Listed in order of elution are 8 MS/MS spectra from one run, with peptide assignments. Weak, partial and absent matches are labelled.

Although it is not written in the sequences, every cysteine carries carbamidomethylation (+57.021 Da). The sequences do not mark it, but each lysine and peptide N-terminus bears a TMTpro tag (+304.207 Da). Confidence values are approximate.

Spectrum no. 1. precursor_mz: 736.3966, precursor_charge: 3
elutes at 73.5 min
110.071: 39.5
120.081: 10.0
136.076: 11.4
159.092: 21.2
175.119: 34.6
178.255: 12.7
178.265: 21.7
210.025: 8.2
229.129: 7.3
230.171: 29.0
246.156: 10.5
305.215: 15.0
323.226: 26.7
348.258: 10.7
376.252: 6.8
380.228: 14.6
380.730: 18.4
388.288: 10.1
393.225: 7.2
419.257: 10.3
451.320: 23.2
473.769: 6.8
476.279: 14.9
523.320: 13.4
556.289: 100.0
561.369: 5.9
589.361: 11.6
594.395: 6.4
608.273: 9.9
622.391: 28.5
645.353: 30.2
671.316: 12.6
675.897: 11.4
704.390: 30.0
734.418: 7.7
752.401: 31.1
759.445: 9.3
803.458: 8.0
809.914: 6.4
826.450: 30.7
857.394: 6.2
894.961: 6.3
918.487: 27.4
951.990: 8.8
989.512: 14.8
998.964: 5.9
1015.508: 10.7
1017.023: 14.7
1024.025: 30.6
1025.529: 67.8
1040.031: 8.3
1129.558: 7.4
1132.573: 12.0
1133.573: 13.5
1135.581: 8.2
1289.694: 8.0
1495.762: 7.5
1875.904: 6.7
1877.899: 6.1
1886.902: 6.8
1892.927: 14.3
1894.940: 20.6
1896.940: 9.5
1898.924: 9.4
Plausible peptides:
1) NGIDVDKWDYFAR	high
Peak assignments:
110.071: 39.5 (?)
120.081: 10.0 (immonium F)
136.076: 11.4 (immonium Y)
159.092: 21.2 (immonium W)
175.119: 34.6 (y1)
178.255: 12.7 (?)
178.265: 21.7 (?)
210.025: 8.2 (?)
229.129: 7.3 (y2-NH3)
230.171: 29.0 (?)
246.156: 10.5 (y2)
305.215: 15.0 (cleaved tag)
323.226: 26.7 (?)
348.258: 10.7 (?)
376.252: 6.8 (?)
380.228: 14.6 (?)
380.730: 18.4 (?)
388.288: 10.1 (?)
393.225: 7.2 (y3)
419.257: 10.3 (b1)
451.320: 23.2 (?)
473.769: 6.8 (?)
476.279: 14.9 (b2)
523.320: 13.4 (?)
556.289: 100.0 (y4)
561.369: 5.9 (a3)
589.361: 11.6 (b3)
594.395: 6.4 (?)
608.273: 9.9 (?)
622.391: 28.5 (?)
645.353: 30.2 (y7++)
671.316: 12.6 (y5)
675.897: 11.4 (b7++)
704.390: 30.0 (b4)
734.418: 7.7 (internal DKW)
752.401: 31.1 (y9++)
759.445: 9.3 (?)
803.458: 8.0 (b5)
809.914: 6.4 (y10++)
826.450: 30.7 (b9++)
857.394: 6.2 (y6)
894.961: 6.3 (y12++)
918.487: 27.4 (b6)
951.990: 8.8 (?)
989.512: 14.8 (?)
998.964: 5.9 (?)
1015.508: 10.7 (?)
1017.023: 14.7 (?)
1024.025: 30.6 (?)
1025.529: 67.8 (?)
1040.031: 8.3 (?)
1129.558: 7.4 (?)
1132.573: 12.0 (?)
1133.573: 13.5 (?)
1135.581: 8.2 (?)
1289.694: 8.0 (y7)
1495.762: 7.5 (?)
1875.904: 6.7 (?)
1877.899: 6.1 (?)
1886.902: 6.8 (?)
1892.927: 14.3 (?)
1894.940: 20.6 (?)
1896.940: 9.5 (?)
1898.924: 9.4 (?)

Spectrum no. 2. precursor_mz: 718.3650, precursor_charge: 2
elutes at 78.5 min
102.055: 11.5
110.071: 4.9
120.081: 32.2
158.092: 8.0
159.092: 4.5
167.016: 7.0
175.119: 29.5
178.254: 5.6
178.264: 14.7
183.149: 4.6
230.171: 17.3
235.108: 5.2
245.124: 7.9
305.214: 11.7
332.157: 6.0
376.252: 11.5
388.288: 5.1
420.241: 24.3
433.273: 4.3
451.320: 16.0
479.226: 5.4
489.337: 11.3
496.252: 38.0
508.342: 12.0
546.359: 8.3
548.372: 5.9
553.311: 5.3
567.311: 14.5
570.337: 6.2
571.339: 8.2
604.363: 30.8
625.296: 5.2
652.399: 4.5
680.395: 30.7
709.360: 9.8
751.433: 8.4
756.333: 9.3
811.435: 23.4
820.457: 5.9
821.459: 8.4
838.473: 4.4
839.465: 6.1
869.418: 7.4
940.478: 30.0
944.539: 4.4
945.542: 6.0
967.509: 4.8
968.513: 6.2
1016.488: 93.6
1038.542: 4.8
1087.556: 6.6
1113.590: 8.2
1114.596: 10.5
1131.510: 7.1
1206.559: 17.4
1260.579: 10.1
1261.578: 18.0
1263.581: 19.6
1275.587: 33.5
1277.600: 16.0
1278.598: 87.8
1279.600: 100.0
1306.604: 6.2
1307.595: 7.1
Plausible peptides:
1) DFLMEFSSR	high
Peak assignments:
102.055: 11.5 (immonium E)
110.071: 4.9 (?)
120.081: 32.2 (immonium F)
158.092: 8.0 (y1-NH3)
159.092: 4.5 (?)
167.016: 7.0 (?)
175.119: 29.5 (y1)
178.254: 5.6 (?)
178.264: 14.7 (?)
183.149: 4.6 (?)
230.171: 17.3 (?)
235.108: 5.2 (?)
245.124: 7.9 (y2-NH3)
305.214: 11.7 (cleaved tag)
332.157: 6.0 (y3-NH3)
376.252: 11.5 (?)
388.288: 5.1 (?)
420.241: 24.3 (b1)
433.273: 4.3 (?)
451.320: 16.0 (?)
479.226: 5.4 (y4-NH3)
489.337: 11.3 (?)
496.252: 38.0 (y4)
508.342: 12.0 (?)
546.359: 8.3 (?)
548.372: 5.9 (?)
553.311: 5.3 (?)
567.311: 14.5 (b2)
570.337: 6.2 (?)
571.339: 8.2 (?)
604.363: 30.8 (?)
625.296: 5.2 (y5)
652.399: 4.5 (a3)
680.395: 30.7 (b3)
709.360: 9.8 (p-H2O++)
751.433: 8.4 (?)
756.333: 9.3 (y6)
811.435: 23.4 (b4)
820.457: 5.9 (?)
821.459: 8.4 (?)
838.473: 4.4 (?)
839.465: 6.1 (?)
869.418: 7.4 (y7)
940.478: 30.0 (b5)
944.539: 4.4 (?)
945.542: 6.0 (?)
967.509: 4.8 (?)
968.513: 6.2 (?)
1016.488: 93.6 (y8)
1038.542: 4.8 (?)
1087.556: 6.6 (b6)
1113.590: 8.2 (?)
1114.596: 10.5 (?)
1131.510: 7.1 (?)
1206.559: 17.4 (?)
1260.579: 10.1 (?)
1261.578: 18.0 (?)
1263.581: 19.6 (?)
1275.587: 33.5 (?)
1277.600: 16.0 (?)
1278.598: 87.8 (?)
1279.600: 100.0 (?)
1306.604: 6.2 (?)
1307.595: 7.1 (?)

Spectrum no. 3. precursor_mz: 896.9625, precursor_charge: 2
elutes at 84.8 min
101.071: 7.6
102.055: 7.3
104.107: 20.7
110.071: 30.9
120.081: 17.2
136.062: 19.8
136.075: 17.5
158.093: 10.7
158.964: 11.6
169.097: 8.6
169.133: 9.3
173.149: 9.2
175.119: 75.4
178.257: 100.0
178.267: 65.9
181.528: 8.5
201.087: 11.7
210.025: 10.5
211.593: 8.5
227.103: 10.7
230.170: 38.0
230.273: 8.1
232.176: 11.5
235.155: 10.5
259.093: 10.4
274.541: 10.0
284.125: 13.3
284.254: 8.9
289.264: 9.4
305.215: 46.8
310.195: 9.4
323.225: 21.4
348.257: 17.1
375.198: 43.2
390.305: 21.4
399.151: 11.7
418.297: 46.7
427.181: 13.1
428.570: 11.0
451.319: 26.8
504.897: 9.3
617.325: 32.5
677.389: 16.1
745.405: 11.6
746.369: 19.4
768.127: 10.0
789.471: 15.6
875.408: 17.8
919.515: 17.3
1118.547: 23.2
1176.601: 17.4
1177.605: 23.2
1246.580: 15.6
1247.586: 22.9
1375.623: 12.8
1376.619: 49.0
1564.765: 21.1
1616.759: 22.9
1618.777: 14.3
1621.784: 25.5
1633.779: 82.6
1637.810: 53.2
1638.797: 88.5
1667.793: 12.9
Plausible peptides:
1) IEELEEEIEAER	low
2) IEELEEELEAER	low
These differ only by I and L, which have the same mass.
Peak assignments (best match):
101.071: 7.6 (?)
102.055: 7.3 (immonium E)
104.107: 20.7 (?)
110.071: 30.9 (?)
120.081: 17.2 (?)
136.062: 19.8 (?)
136.075: 17.5 (?)
158.093: 10.7 (y1-NH3)
158.964: 11.6 (?)
169.097: 8.6 (?)
169.133: 9.3 (?)
173.149: 9.2 (?)
175.119: 75.4 (y1)
178.257: 100.0 (?)
178.267: 65.9 (?)
181.528: 8.5 (?)
201.087: 11.7 (?)
210.025: 10.5 (?)
211.593: 8.5 (?)
227.103: 10.7 (?)
230.170: 38.0 (?)
230.273: 8.1 (?)
232.176: 11.5 (?)
235.155: 10.5 (?)
259.093: 10.4 (?)
274.541: 10.0 (?)
284.125: 13.3 (?)
284.254: 8.9 (?)
289.264: 9.4 (?)
305.215: 46.8 (cleaved tag)
310.195: 9.4 (?)
323.225: 21.4 (?)
348.257: 17.1 (?)
375.198: 43.2 (y3)
390.305: 21.4 (a1)
399.151: 11.7 (?)
418.297: 46.7 (b1)
427.181: 13.1 (?)
428.570: 11.0 (?)
451.319: 26.8 (?)
504.897: 9.3 (?)
617.325: 32.5 (y5)
677.389: 16.1 (?)
745.405: 11.6 (?)
746.369: 19.4 (y6)
768.127: 10.0 (?)
789.471: 15.6 (b4)
875.408: 17.8 (y7)
919.515: 17.3 (?)
1118.547: 23.2 (?)
1176.601: 17.4 (b7)
1177.605: 23.2 (b7 13C)
1246.580: 15.6 (y10)
1247.586: 22.9 (y10 13C)
1375.623: 12.8 (y11)
1376.619: 49.0 (?)
1564.765: 21.1 (?)
1616.759: 22.9 (?)
1618.777: 14.3 (?)
1621.784: 25.5 (?)
1633.779: 82.6 (?)
1637.810: 53.2 (?)
1638.797: 88.5 (?)
1667.793: 12.9 (?)

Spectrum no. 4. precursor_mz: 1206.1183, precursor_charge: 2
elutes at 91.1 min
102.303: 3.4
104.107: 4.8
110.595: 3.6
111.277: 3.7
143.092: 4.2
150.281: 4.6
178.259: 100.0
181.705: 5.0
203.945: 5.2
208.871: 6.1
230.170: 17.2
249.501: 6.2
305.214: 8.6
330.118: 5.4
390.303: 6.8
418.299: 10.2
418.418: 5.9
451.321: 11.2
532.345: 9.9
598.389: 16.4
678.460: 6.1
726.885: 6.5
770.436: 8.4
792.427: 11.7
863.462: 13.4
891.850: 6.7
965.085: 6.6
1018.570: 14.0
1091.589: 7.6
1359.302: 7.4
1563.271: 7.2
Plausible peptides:
1) LNMEAINYMAADGDFK	fairly high
Peak assignments:
102.303: 3.4 (?)
104.107: 4.8 (?)
110.595: 3.6 (?)
111.277: 3.7 (?)
143.092: 4.2 (?)
150.281: 4.6 (?)
178.259: 100.0 (?)
181.705: 5.0 (?)
203.945: 5.2 (?)
208.871: 6.1 (?)
230.170: 17.2 (?)
249.501: 6.2 (?)
305.214: 8.6 (cleaved tag)
330.118: 5.4 (?)
390.303: 6.8 (a1)
418.299: 10.2 (b1)
418.418: 5.9 (?)
451.321: 11.2 (y1)
532.345: 9.9 (b2)
598.389: 16.4 (y2)
678.460: 6.1 (?)
726.885: 6.5 (?)
770.436: 8.4 (y4)
792.427: 11.7 (b4)
863.462: 13.4 (b5)
891.850: 6.7 (?)
965.085: 6.6 (?)
1018.570: 14.0 (?)
1091.589: 7.6 (?)
1359.302: 7.4 (?)
1563.271: 7.2 (?)

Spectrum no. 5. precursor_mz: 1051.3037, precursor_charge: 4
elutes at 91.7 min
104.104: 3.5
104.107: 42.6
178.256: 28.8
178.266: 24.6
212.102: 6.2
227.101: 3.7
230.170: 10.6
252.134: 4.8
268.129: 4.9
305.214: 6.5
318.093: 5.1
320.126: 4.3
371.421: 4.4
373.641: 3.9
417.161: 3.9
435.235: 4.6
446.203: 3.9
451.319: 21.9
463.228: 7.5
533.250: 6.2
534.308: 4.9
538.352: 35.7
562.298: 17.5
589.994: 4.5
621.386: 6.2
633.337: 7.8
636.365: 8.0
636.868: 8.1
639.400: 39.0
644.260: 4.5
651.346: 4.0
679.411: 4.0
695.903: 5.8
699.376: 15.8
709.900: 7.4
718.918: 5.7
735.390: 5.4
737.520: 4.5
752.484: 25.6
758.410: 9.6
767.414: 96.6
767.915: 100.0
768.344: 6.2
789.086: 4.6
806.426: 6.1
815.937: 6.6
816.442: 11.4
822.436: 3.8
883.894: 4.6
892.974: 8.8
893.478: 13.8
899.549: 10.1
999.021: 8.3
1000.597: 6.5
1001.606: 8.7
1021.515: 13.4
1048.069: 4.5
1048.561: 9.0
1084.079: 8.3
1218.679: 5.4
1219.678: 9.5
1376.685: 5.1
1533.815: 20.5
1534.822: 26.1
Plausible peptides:
1) KFGNSEFDPPGPNVATTTVSDDVSMTFITSK	fairly high
Peak assignments:
104.104: 3.5 (?)
104.107: 42.6 (?)
178.256: 28.8 (?)
178.266: 24.6 (?)
212.102: 6.2 (?)
227.101: 3.7 (?)
230.170: 10.6 (?)
252.134: 4.8 (internal PPG)
268.129: 4.9 (?)
305.214: 6.5 (cleaved tag)
318.093: 5.1 (internal SDD)
320.126: 4.3 (internal SMT)
371.421: 4.4 (?)
373.641: 3.9 (?)
417.161: 3.9 (internal VSDD)
435.235: 4.6 (?)
446.203: 3.9 (?)
451.319: 21.9 (y1)
463.228: 7.5 (internal PPGPN)
533.250: 6.2 (?)
534.308: 4.9 (?)
538.352: 35.7 (y2)
562.298: 17.5 (internal PPGPNV)
589.994: 4.5 (?)
621.386: 6.2 (y3-H2O)
633.337: 7.8 (?)
636.365: 8.0 (b6++)
636.868: 8.1 (b6++ 13C)
639.400: 39.0 (y3)
644.260: 4.5 (?)
651.346: 4.0 (?)
679.411: 4.0 (?)
695.903: 5.8 (?)
699.376: 15.8 (?)
709.900: 7.4 (b7++)
718.918: 5.7 (?)
735.390: 5.4 (?)
737.520: 4.5 (b1)
752.484: 25.6 (y4)
758.410: 9.6 (b8-H2O++)
767.414: 96.6 (b8++)
767.915: 100.0 (b8++ 13C)
768.344: 6.2 (?)
789.086: 4.6 (?)
806.426: 6.1 (?)
815.937: 6.6 (b9++)
816.442: 11.4 (b9++ 13C)
822.436: 3.8 (?)
883.894: 4.6 (?)
892.974: 8.8 (b11++)
893.478: 13.8 (b11++ 13C)
899.549: 10.1 (y5)
999.021: 8.3 (?)
1000.597: 6.5 (y6)
1001.606: 8.7 (?)
1021.515: 13.4 (?)
1048.069: 4.5 (b14++)
1048.561: 9.0 (?)
1084.079: 8.3 (?)
1218.679: 5.4 (y8)
1219.678: 9.5 (?)
1376.685: 5.1 (?)
1533.815: 20.5 (b8)
1534.822: 26.1 (b8 13C)

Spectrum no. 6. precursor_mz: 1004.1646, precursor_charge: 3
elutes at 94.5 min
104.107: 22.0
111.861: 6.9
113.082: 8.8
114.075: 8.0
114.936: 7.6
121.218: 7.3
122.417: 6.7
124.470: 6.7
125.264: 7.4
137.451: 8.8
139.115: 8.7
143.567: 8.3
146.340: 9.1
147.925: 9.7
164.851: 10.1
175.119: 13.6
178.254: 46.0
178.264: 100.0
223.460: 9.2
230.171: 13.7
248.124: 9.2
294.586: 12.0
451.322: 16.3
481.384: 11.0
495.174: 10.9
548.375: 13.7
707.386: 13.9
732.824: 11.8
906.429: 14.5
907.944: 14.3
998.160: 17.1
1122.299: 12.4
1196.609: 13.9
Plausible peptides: no peptide assigned

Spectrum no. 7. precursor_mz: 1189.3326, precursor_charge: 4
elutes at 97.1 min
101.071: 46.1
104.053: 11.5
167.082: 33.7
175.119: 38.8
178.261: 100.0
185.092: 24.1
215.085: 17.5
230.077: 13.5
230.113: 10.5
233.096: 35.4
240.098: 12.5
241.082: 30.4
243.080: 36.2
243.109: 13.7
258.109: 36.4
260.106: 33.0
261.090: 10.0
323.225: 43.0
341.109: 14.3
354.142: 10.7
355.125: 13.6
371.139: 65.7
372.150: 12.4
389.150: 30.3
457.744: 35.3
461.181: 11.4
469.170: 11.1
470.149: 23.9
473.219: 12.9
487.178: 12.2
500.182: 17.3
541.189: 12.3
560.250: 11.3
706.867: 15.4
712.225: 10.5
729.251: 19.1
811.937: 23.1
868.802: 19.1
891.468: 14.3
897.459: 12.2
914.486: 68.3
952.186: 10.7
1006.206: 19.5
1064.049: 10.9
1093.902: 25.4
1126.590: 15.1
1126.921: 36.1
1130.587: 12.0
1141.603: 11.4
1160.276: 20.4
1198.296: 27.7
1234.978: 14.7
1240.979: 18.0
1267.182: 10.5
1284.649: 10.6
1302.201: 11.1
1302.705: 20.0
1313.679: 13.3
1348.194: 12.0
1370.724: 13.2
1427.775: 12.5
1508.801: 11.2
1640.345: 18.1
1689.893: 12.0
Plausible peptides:
1) EMQENDASMQNVVFDYLHATAFQGTPLAQAVEGPSENVRR	low
Peak assignments:
101.071: 46.1 (immonium Q)
104.053: 11.5 (immonium M)
167.082: 33.7 (?)
175.119: 38.8 (y1)
178.261: 100.0 (?)
185.092: 24.1 (?)
215.085: 17.5 (?)
230.077: 13.5 (?)
230.113: 10.5 (?)
233.096: 35.4 (?)
240.098: 12.5 (?)
241.082: 30.4 (?)
243.080: 36.2 (?)
243.109: 13.7 (?)
258.109: 36.4 (?)
260.106: 33.0 (?)
261.090: 10.0 (?)
323.225: 43.0 (?)
341.109: 14.3 (?)
354.142: 10.7 (?)
355.125: 13.6 (?)
371.139: 65.7 (?)
372.150: 12.4 (?)
389.150: 30.3 (?)
457.744: 35.3 (y8++)
461.181: 11.4 (?)
469.170: 11.1 (?)
470.149: 23.9 (?)
473.219: 12.9 (?)
487.178: 12.2 (?)
500.182: 17.3 (?)
541.189: 12.3 (?)
560.250: 11.3 (?)
706.867: 15.4 (y13++)
712.225: 10.5 (?)
729.251: 19.1 (?)
811.937: 23.1 (y15++)
868.802: 19.1 (?)
891.468: 14.3 (?)
897.459: 12.2 (y8-NH3)
914.486: 68.3 (y8)
952.186: 10.7 (?)
1006.206: 19.5 (?)
1064.049: 10.9 (y20++)
1093.902: 25.4 (?)
1126.590: 15.1 (?)
1126.921: 36.1 (?)
1130.587: 12.0 (?)
1141.603: 11.4 (?)
1160.276: 20.4 (?)
1198.296: 27.7 (?)
1234.978: 14.7 (?)
1240.979: 18.0 (?)
1267.182: 10.5 (?)
1284.649: 10.6 (?)
1302.201: 11.1 (?)
1302.705: 20.0 (?)
1313.679: 13.3 (?)
1348.194: 12.0 (y25-NH3++)
1370.724: 13.2 (?)
1427.775: 12.5 (?)
1508.801: 11.2 (y14-NH3)
1640.345: 18.1 (?)
1689.893: 12.0 (?)

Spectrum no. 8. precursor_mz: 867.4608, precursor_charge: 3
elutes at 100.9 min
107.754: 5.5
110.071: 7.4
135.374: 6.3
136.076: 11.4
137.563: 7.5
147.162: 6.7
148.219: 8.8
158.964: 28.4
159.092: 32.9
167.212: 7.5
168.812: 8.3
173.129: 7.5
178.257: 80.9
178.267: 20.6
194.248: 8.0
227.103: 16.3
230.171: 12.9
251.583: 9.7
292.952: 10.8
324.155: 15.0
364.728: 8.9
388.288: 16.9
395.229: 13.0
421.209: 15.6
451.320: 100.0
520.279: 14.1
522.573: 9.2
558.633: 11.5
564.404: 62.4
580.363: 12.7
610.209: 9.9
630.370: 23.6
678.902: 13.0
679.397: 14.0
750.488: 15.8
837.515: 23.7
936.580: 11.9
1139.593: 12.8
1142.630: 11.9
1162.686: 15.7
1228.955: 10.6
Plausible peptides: not identified

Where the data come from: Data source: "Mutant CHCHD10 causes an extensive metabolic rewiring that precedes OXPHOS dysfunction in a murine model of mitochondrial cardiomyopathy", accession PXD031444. The sample originates from Mus musculus. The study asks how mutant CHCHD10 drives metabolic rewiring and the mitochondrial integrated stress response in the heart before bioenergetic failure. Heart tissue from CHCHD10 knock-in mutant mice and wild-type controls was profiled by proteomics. Sample conditions: material: heart. The protease here was trypsin. Note that the data were acquired on Orbitrap Fusion Lumos with HCD fragmentation.